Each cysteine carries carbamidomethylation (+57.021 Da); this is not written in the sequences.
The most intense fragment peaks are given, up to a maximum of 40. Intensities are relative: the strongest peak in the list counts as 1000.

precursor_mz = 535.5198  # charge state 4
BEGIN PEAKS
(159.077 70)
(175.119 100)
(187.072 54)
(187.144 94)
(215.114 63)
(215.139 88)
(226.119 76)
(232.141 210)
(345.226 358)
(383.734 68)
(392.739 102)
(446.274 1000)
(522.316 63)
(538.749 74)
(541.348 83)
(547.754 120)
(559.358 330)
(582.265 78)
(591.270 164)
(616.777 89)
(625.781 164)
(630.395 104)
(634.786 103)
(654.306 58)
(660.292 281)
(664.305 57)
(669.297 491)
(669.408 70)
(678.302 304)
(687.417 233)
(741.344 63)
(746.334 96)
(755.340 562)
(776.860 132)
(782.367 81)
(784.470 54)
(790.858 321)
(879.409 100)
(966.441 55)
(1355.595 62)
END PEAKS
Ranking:
1. DASPGR(+14.02)GSHSQSSSPGALTLGR (75%)
Precursor neutral mass: 2138.050 Da
Matched peaks: a2 = 159.08; y1 = 175.12; b2 = 187.07; int. LT-CO = 187.14; y2-NH3 = 215.11; int. LT = 215.14; int. PGA = 226.12; y2 = 232.14; y3 = 345.23; y8-H2O++ = 383.73; y8++ = 392.74; y4 = 446.27; b11-H2O++ = 538.75; y5-H2O = 541.35; b11++ = 547.75; y5 = 559.36; b12-H2O++ = 582.27; b12++ = 591.27; b13-H2O++ = 625.78; y6 = 630.40; b13++ = 634.79; b14-H2O++ = 669.30; y7-H2O = 669.41; b14++ = 678.30; y7 = 687.42; b16-H2O++ = 746.33; b16++ = 755.34; y8 = 784.47; b17++ = 790.86; b9 = 879.41; b10 = 966.44; b14 = 1355.60

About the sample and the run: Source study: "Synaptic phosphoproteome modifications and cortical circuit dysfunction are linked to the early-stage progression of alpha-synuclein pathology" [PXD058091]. The specimen is from Mus musculus. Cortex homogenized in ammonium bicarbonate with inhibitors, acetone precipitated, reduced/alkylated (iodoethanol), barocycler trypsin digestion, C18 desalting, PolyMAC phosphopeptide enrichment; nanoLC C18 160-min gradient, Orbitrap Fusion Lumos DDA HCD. Recorded for this sample: strain: C57; material: sensorimotor cortex homogenate; treatment: alpha-synuclein preformed fibrils; time: 3 months post-injection; extract: phosphopeptide enrichment (PolyMAC). The protease here was trypsin. Instrument: Orbitrap Fusion Lumos, HCD.